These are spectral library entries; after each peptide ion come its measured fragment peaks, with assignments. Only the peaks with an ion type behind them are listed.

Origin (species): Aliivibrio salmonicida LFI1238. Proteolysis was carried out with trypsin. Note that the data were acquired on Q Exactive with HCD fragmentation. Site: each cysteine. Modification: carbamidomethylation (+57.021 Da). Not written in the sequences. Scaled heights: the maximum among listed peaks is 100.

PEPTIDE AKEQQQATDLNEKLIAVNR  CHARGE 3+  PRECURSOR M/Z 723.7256
- 175.119 / 22 = y1+
- 183.113 / 8 = b2-NH3+
- 200.139 / 36 = b2+
- 228.134 / 5 = int. LN
- 240.098 / 23 = int. EQ-H2O
- 240.134 / 22 = int. KE-H2O
- 244.093 / 7 = int. NE
- 257.124 / 11 = int. QQ
- 258.108 / 8 = int. EQ
- 258.145 / 7 = int. KE
- 272.135 / 12 = y2-NH3+
- 289.162 / 16 = y2+
- 311.171 / 16 = b3-H2O+
- 329.182 / 21 = b3+
- 388.230 / 20 = y3+
- 407.269 / 9 = y7++
- 440.214 / 5 = b4-NH3+
- 457.240 / 8 = b4+
- 459.267 / 74 = y4+
- 528.812 / 7 = y9++
- 568.274 / 6 = b5-NH3+
- 572.351 / 96 = y5+
- 585.300 / 5 = b5+
- 585.354 / 20 = y10++
- 642.867 / 6 = y11++
- 685.435 / 100 = y6+
- 693.390 / 11 = y12++
- 700.046 / 7 = y18+++
- 713.357 / 7 = b6+
- 718.052 / 11 = precursor-NH3+++
- 728.910 / 15 = y13++
- 783.933 / 5 = y14-H2O++
- 784.425 / 10 = y14-NH3++
- 792.938 / 9 = y14++
- 799.412 / 8 = b14++
- 813.529 / 35 = y7+
- 847.961 / 7 = y15-H2O++
- 848.458 / 18 = y15-NH3++
- 856.966 / 7 = y15++
- 912.488 / 13 = y16-NH3++
- 920.997 / 5 = y16++
- 942.573 / 19 = y8+
- 976.513 / 6 = y17-H2O++
- 977.013 / 9 = y17-NH3++
- 985.520 / 15 = y17++
- 1000.469 / 23 = b9+
- 1039.589 / 6 = y9-NH3+
- 1056.616 / 21 = y9+
- 1113.551 / 8 = b10+
- 1169.699 / 11 = y10+
- 1227.594 / 5 = b11+
- 1284.729 / 10 = y11+
- 1356.640 / 8 = b12+
- 1385.775 / 13 = y12+
- 1456.812 / 10 = y13+
Conf.: 0.99